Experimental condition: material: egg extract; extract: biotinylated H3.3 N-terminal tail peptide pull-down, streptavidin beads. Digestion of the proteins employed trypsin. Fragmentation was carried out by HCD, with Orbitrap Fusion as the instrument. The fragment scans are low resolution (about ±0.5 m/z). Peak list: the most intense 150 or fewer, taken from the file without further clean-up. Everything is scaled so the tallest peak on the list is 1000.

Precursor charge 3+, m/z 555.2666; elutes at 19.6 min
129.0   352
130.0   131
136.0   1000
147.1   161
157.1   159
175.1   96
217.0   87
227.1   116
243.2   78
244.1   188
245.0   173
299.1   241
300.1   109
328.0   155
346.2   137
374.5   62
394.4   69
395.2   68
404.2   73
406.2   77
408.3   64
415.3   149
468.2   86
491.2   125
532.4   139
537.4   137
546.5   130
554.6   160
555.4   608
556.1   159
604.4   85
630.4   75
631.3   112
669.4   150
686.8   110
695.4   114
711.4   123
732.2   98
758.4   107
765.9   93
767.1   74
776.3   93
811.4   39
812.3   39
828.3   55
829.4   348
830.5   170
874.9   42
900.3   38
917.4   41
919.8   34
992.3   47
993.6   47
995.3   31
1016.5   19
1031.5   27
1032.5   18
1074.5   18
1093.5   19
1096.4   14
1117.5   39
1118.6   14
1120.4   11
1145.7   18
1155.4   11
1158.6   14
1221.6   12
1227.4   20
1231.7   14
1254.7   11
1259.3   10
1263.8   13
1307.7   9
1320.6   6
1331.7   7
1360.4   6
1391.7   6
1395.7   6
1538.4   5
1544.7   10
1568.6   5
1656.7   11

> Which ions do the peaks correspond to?
129.0 [y1-H2O] | 136.0 [immonium Y] | 147.1 [y1] | 299.1 [a2] | 404.2 [y3] | 406.2 [y7-H2O 2+] | 408.3 [y10 3+] | 415.3 [y7 2+] | 532.4 [y4] | 631.3 [y5] | 669.4 [y11 2+] | 695.4 [b11 2+] | 732.2 [y6] | 811.4 [y7-H2O] | 829.4 [y7] | 830.5 [y7 M+1] | 992.3 [y8] | 1093.5 [y9]

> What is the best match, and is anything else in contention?
YYDETYPTVKEQK - 99%

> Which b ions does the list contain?
b11.

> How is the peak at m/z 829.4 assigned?
It is y7 at m/z 829.4: the last 7 residues (PTVKEQK), charge 1+.

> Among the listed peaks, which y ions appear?
y1, y3, y4, y5, y6, y7, y8, y9, y10 and y11.

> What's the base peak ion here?
m/z 136.0 is immonium Y: the immonium ion of tyrosine.